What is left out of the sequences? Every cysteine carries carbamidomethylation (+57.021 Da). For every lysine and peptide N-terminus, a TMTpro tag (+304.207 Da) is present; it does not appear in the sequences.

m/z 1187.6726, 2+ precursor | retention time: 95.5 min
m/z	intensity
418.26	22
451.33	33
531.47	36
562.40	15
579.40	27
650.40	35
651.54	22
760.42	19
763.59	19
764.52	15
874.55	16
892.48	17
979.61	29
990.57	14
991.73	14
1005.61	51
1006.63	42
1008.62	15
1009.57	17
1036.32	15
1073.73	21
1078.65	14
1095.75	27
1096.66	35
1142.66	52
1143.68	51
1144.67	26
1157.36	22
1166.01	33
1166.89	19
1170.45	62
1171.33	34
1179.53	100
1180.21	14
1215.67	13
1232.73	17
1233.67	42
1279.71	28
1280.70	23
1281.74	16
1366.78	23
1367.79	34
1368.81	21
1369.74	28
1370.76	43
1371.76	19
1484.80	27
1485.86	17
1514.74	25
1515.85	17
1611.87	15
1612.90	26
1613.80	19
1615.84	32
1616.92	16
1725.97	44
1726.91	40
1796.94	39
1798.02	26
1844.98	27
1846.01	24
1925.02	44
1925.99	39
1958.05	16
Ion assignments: 1179.53 [precursor-NH3++], 1142.66 [y7], 1005.61 [y6], 531.47 [b2], 650.40 [y3], 451.33 [y1], 1369.74 [b9], 1279.71 [y8], 579.40 [y2], 1095.75 [b7], 1366.78 [y9], 1280.70 [y8 M+1], 418.26 [b1], 763.59 [y4], 760.42 [b4], 1232.73 [b8], 874.55 [y5-NH3], 1611.87 [b11], 562.40 [y2-NH3], 1008.62 [b6], 990.57 [b6-H2O], 1078.65 [b7-NH3], 1215.67 [b8-NH3]
Candidate: LITQTFSHHNQLAQK
Posterior probability: 0.99
Lower-ranked matches: none
Modifications: only the fixed ones | Formula: C94[13C]14H174N26[15N]4O29 | Share of listed intensity explained: 36% | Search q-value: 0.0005 | Protein match: Nuclear migration protein nudC (NUDC, Q9Y266) | Taxon: Homo sapiens | Order not shown by the fragments: T3-Q4, T5-F6, N10-Q11

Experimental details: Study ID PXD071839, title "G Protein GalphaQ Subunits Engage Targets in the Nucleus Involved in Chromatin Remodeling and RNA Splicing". Sample from Homo sapiens. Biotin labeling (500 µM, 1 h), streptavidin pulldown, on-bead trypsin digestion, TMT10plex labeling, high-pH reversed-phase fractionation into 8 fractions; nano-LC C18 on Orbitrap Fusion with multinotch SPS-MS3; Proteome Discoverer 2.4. Recorded for this sample: strain: HEK293A; material: cells; extract: streptavidin pulldown of biotinylated proteins; multiplexed conditions: Galphaq(Q209L)-TurboID, Galphaq(wild type)-TurboID, TurboID-CaaX control. Cleavage enzyme: trypsin. These are CID spectra acquired on Orbitrap Fusion. Fragment masses are of low resolution, good to about 0.5 m/z.